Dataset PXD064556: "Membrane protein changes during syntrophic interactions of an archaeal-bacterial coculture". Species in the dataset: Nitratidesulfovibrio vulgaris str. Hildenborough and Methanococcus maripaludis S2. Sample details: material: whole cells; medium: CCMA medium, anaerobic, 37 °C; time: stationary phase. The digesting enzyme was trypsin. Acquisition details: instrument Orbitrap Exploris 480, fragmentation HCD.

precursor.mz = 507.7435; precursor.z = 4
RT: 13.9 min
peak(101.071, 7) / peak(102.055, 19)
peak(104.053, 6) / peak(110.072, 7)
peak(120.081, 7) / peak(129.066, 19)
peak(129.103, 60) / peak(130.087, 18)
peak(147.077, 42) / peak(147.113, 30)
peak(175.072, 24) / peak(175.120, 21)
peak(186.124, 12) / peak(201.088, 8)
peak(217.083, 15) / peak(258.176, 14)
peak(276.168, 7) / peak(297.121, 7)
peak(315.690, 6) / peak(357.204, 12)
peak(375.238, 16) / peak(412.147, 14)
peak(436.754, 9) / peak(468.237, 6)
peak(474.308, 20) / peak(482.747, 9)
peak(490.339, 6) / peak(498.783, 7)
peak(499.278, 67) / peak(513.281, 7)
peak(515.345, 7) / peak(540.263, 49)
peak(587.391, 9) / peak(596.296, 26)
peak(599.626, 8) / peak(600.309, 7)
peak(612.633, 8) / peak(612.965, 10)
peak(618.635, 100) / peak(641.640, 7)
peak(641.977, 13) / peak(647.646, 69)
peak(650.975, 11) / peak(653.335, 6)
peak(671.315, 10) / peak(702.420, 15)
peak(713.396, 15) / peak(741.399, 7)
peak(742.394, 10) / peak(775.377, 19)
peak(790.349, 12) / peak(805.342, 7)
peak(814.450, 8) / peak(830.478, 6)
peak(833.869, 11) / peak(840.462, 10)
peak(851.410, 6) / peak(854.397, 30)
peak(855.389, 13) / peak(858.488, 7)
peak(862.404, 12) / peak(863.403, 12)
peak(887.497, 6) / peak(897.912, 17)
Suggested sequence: SSGIRADFDDREESMGKK - strong
Elemental formula: C82H134N26O32S
Mass error: +3.5 ppm
Share of listed intensity explained: 42%
Backbone bonds with an ion: 7 of 17
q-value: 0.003
Measured neutral mass: 2026.945 Da
Assignments: 147.113 = y1 | 482.747 = y8^2+ | 540.263 = y9^2+ | 671.315 = y11^2+ | 599.626 = y15^3+ | 618.635 = y16^3+ | 647.646 = y17^3+ | 175.072 = b2 | 129.103 = y1-18 | 130.087 = y1-17 | 147.077 = a2 | 102.055 = imm E | 104.053 = imm M | 120.081 = imm F